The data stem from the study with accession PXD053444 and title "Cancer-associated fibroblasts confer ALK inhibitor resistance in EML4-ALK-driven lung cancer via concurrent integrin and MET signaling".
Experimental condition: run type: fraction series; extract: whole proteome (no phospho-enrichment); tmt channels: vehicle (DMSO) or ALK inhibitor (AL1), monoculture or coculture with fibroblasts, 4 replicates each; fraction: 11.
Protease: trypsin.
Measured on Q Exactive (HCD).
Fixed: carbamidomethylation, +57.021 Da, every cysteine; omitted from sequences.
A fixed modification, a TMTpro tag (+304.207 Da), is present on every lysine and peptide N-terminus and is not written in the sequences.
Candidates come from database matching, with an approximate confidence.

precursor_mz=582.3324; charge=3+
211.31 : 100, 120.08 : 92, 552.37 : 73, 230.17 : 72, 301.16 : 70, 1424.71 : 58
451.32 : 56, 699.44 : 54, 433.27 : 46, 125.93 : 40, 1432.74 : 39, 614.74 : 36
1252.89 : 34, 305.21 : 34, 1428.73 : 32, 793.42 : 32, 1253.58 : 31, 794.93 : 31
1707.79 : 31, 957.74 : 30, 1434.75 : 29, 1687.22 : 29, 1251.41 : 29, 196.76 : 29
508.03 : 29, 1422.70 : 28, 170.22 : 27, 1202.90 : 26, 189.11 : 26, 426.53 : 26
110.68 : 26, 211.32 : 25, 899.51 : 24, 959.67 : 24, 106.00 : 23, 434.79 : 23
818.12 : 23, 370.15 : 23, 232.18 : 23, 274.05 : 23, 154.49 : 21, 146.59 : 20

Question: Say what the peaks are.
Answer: immonium F = 120.08, intact tag = 305.21, b1 = 433.27, y1 = 451.32, y2 = 552.37, y3 = 699.44, y5 = 899.51

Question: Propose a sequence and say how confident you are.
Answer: QQREAEFTK, probability 99%

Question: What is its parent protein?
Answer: Signal peptidase complex subunit 2 (SPCS2, Q15005), residues 183 to 191.

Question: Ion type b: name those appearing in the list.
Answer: b1.

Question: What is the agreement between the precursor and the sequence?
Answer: The deviation from the calculated m/z of 582.3328 is -0.6 ppm.